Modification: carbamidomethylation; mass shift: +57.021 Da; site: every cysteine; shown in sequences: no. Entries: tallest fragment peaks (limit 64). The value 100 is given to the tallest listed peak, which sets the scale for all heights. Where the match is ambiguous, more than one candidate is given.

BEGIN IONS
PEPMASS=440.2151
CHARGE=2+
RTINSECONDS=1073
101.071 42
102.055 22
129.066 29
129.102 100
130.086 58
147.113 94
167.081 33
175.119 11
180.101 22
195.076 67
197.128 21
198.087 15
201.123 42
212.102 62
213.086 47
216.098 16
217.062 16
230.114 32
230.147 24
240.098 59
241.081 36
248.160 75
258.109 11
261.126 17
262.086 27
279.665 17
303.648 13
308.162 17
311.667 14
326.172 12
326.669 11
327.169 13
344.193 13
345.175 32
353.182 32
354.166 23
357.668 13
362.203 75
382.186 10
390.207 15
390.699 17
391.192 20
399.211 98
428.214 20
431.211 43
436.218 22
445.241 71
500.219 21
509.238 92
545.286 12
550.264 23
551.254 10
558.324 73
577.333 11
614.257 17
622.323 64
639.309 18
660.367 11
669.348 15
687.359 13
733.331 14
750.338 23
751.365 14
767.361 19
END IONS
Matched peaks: 101.071 = a1, 102.055 = imm E, 129.102 = y1-H2O, 130.086 = y1-NH3, 147.113 = y1, 198.087 = internal-NT-H2O, 216.098 = internal-NT, 230.114 = a2, 230.147 = y2-H2O, 240.098 = b2-H2O, 241.081 = b2-NH3, 248.160 = y2, 258.109 = b2, 261.126 = internal-LM(ox), 262.086 = internal-M(ox)N, 279.665 = y5-CH4SO(2+), 311.667 = y5(2+), 344.193 = y3-H2O, 345.175 = y3-NH3, 353.182 = b3-H2O, 354.166 = b3-NH3, 362.203 = y3, 431.211 = p-H2O(2+), 445.241 = y4-CH4SO, 500.219 = b4-H2O, 509.238 = y4, 558.324 = y5-CH4SO, 614.257 = b5-H2O, 622.323 = y5, 751.365 = y6
Top candidate: QELM(ox)NTK [firm]
Molecular formula: C35H62N10O14S
Theoretical neutral mass: 878.4168 Da
Intensity explained: 60%
Bonds covered: 6 of 6
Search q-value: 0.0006
Cleavage: one end was not made by the enzyme
Residues the ladder does not order: none

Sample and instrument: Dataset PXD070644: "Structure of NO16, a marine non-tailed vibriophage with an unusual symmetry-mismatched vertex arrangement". The study covers Vibrio anguillarum and Elsinorevirus NO16. Conditions of this sample: material: SDS-PAGE gel band (60 kDa) of purified phage preparation; extract: in-gel trypsin digestion. The digest was prepared with trypsin. Note that the data were acquired on Orbitrap Exploris 240 with HCD fragmentation.